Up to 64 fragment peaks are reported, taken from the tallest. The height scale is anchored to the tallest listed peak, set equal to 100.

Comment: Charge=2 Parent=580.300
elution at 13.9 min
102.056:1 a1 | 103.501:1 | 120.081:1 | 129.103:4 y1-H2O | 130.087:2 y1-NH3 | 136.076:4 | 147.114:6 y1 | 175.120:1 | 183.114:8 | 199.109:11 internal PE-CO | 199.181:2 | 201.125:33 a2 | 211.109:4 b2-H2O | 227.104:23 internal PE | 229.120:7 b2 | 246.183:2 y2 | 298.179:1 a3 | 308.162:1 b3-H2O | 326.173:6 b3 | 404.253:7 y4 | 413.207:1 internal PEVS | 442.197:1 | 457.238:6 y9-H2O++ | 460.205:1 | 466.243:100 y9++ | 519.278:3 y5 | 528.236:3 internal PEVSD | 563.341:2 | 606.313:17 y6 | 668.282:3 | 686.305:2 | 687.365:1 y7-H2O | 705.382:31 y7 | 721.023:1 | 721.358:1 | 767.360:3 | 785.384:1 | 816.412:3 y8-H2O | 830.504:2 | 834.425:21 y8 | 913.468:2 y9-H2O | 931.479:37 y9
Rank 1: EVPEVSDGTVK
ID confidence: 99%
Formula: C49H82N12O20 | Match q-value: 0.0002 | Protein match: Transcription termination/antitermination protein NusA (nusA, A0A4P6HLR2) | Residues whose order the peaks leave open: E1-V2, G8-T9

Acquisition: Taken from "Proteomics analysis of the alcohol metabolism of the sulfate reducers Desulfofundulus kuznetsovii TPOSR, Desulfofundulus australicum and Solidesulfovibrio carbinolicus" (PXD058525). Sample details: material: cells; genotype: wild type; treatment: electron donor: ethanol; dose: 20 mM; medium: sulfate basal medium with cobalt and vitamin B12; time: mid-exponential phase. Peptides were generated by digestion with trypsin. Mass spectrometer: Orbitrap Exploris 480. Fragmentation method: HCD.